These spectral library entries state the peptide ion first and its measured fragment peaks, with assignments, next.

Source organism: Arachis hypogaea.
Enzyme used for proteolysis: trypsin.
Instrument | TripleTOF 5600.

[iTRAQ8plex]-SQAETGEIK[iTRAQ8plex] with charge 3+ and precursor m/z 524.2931
[
(102.055, 11%) "immonium E"
(110.070, 14%)
(136.079, 16%)
(141.094, 15%)
(143.098, 14%)
(145.107, 18%)
(147.112, 12%)
(160.086, 15%)
(162.098, 12%)
(163.098, 14%)
(163.111, 17%)
(166.101, 12%)
(201.183, 68%)
(203.182, 21%)
(205.191, 12%)
(215.122, 11%)
(219.196, 38%)
(221.190, 13%)
(288.120, 12%) "internal ETG"
(300.135, 5%)
(302.135, 5%) "internal AET"
(304.215, 6%)
(305.209, 20%)
(305.210, 19%) "tag ion"
(319.184, 5%)
(322.236, 6%)
(323.221, 9%)
(325.160, 5%)
(347.257, 4%)
(364.242, 6%)
(371.230, 6%)
(374.211, 5%)
(374.229, 26%)
(374.247, 5%)
(388.265, 5%)
(391.269, 7%)
(392.239, 22%) "b1"
(392.264, 8%)
(404.278, 5%)
(409.270, 6%)
(419.204, 5%)
(419.249, 9%)
(420.245, 5%)
(433.269, 9%)
(434.237, 5%)
(438.224, 4%)
(450.323, 7%)
(451.314, 100%) "y1"
(461.309, 10%)
(463.273, 7%)
(479.276, 5%)
(492.301, 8%) "a2"
(496.280, 5%)
(502.283, 16%) "b2-H2O"
(502.316, 10%)
(511.285, 6%)
(519.300, 9%)
(520.290, 35%)
(520.305, 31%) "b2"
(521.326, 6%)
(534.336, 5%)
(538.352, 7%)
(546.349, 8%)
(548.307, 7%)
(563.348, 13%) "a3"
(564.393, 36%) "y2"
(564.422, 8%)
(574.303, 7%) "b3-NH3"
(590.331, 7%) "y8++"
(591.332, 31%) "b3"
(591.362, 20%)
(595.354, 6%)
(617.321, 5%)
(619.388, 5%)
(636.324, 6%)
(653.376, 5%)
(675.420, 5%)
(692.390, 13%) "a4"
(693.453, 8%) "y3"
(694.411, 7%)
(720.360, 10%)
(720.391, 18%) "b4"
(722.386, 6%)
(732.458, 6%) "y4-H2O"
(750.456, 11%) "y4"
(750.497, 5%)
(764.357, 8%)
(770.366, 5%)
(821.444, 7%) "b5"
(847.411, 9%)
(851.481, 8%)
(860.447, 5%) "b6-H2O"
(878.445, 14%) "b6"
(879.501, 5%)
(961.448, 5%)
(979.521, 7%)
(1007.501, 14%) "b7"
(1008.482, 6%)
(1123.662, 5%)
(1183.575, 5%)
]
Conf.: very high, 99%

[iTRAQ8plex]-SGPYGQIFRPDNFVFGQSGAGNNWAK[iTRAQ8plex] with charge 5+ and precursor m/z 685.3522
[
(103.057, 7%)
(129.068, 5%)
(130.067, 22%)
(132.082, 11%)
(136.076, 10%) "immonium Y"
(141.092, 4%)
(143.103, 14%)
(145.102, 7%)
(145.111, 6%)
(147.109, 11%)
(159.093, 63%) "immonium W"
(161.111, 5%)
(169.062, 6%)
(181.062, 5%)
(186.089, 11%)
(198.089, 4%)
(199.071, 4%)
(201.183, 46%)
(203.184, 12%)
(205.097, 5%) "internal FG"
(219.194, 35%)
(221.195, 6%)
(233.130, 8%)
(238.088, 4%)
(255.111, 7%)
(257.095, 5%)
(259.094, 9%)
(269.087, 4%)
(273.119, 6%) "internal GQS"
(273.138, 5%)
(287.154, 5%)
(304.169, 6%)
(305.208, 14%)
(327.129, 7%) "internal PDN"
(333.152, 7%) "internal FGQ"
(374.121, 5%)
(374.231, 11%)
(384.153, 5%)
(392.245, 22%) "b1"
(410.151, 4%)
(418.296, 9%)
(431.257, 8%) "b2-H2O"
(446.218, 5%)
(449.266, 28%) "b2"
(450.316, 4%)
(451.317, 90%) "y1"
(516.262, 4%)
(521.357, 6%)
(522.354, 100%) "y2"
(531.370, 6%)
(598.396, 4%)
(618.417, 5%)
(630.279, 4%)
(630.308, 5%)
(655.870, 6%) "b9++"
(681.370, 5%)
(681.396, 5%)
(708.415, 5%)
(708.449, 11%) "y3"
(709.366, 7%)
(709.404, 5%)
(713.411, 6%)
(749.351, 4%)
(762.366, 4%) "y12-NH3++"
(766.382, 4%)
(766.401, 4%) "b5"
(822.471, 6%) "y4"
(828.433, 6%)
(879.477, 4%)
(883.444, 5%) "b13-H2O++"
(892.474, 16%) "b13++"
(894.450, 7%) "b6"
(894.480, 11%)
(928.471, 5%)
(941.963, 8%) "y15-H2O++"
(942.018, 8%)
(993.538, 4%) "y6"
(1007.561, 4%) "b7"
(1015.513, 9%) "b15++"
(1052.544, 4%)
(1208.635, 4%) "y9"
(1218.593, 5%)
(1218.632, 6%)
(1293.689, 6%) "b9-NH3"
(1307.644, 5%)
(1310.685, 6%)
(1332.662, 5%)
(1451.661, 5%)
(1451.709, 7%)
(1451.744, 4%)
(1522.784, 32%) "b11"
(1523.849, 5%)
(1608.803, 5%)
(1636.836, 88%) "b12"
(1637.887, 10%)
(1755.903, 59%) "a13"
(1783.881, 74%) "b13"
(1854.975, 18%) "a14"
(1882.963, 51%) "b14"
(2087.050, 10%) "b16"
]
Conf.: very high, 99%

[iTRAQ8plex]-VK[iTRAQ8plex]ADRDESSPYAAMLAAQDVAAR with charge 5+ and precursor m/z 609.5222
[
(104.053, 10%) "immonium M"
(110.072, 100%)
(136.076, 14%) "immonium Y"
(141.098, 12%)
(143.101, 17%)
(145.103, 19%)
(147.109, 11%)
(158.093, 20%) "y1-NH3"
(163.111, 7%)
(167.095, 8%)
(175.120, 34%) "y1"
(195.088, 9%)
(201.184, 43%)
(203.183, 16%)
(205.192, 7%)
(209.140, 17%)
(219.190, 23%)
(221.193, 8%)
(229.127, 8%) "y2-NH3"
(237.130, 9%)
(244.093, 13%)
(249.129, 8%)
(259.141, 13%)
(304.226, 7%)
(305.209, 18%) "tag ion"
(315.126, 13%) "internal AQD"
(317.192, 7%) "y3"
(323.223, 9%)
(326.135, 8%)
(332.159, 7%) "internal PYA"
(347.201, 10%)
(362.228, 11%)
(362.249, 7%)
(392.237, 6%)
(404.276, 13%) "b1"
(404.292, 10%)
(416.258, 26%) "y4"
(421.272, 7%)
(431.260, 8%)
(449.263, 18%)
(449.283, 9%)
(451.314, 29%)
(480.223, 9%)
(494.255, 12%)
(494.276, 28%)
(522.349, 6%)
(527.290, 7%)
(531.278, 15%) "y5"
(531.301, 16%)
(532.964, 7%) "b9+++"
(545.265, 6%)
(547.297, 6%)
(555.309, 8%)
(568.344, 9%)
(578.318, 9%)
(596.317, 10%)
(623.286, 13%)
(623.317, 32%)
(642.331, 7%) "y6-NH3"
(659.357, 18%) "y6"
(680.860, 13%)
(709.863, 9%)
(725.374, 22%)
(730.381, 20%) "y7"
(730.404, 15%)
(760.357, 7%)
(760.377, 11%)
(760.390, 7%)
(801.411, 28%) "y8"
(801.445, 9%)
(808.415, 17%)
(817.401, 22%)
(826.415, 23%)
(826.444, 11%)
(911.513, 7%)
(914.492, 16%) "y9"
(915.516, 6%)
(929.023, 7%)
(929.508, 7%)
(939.481, 11%)
(939.521, 12%)
(939.543, 12%)
(948.434, 10%)
(964.509, 8%) "b12++"
(965.024, 8%)
(1019.480, 7%)
(1076.546, 11%)
(1293.758, 12%) "b6"
(1332.711, 11%)
(1568.879, 7%)
(1578.849, 25%) "b9-H2O"
(1585.891, 7%)
(1595.803, 9%)
(1595.876, 22%)
(1675.939, 7%) "b10-H2O"
(1693.921, 11%) "b10"
(1828.992, 22%) "a11"
(1856.983, 19%) "b11"
(1900.018, 7%) "a12"
(1928.022, 26%) "b12"
]
Conf.: very high, 99%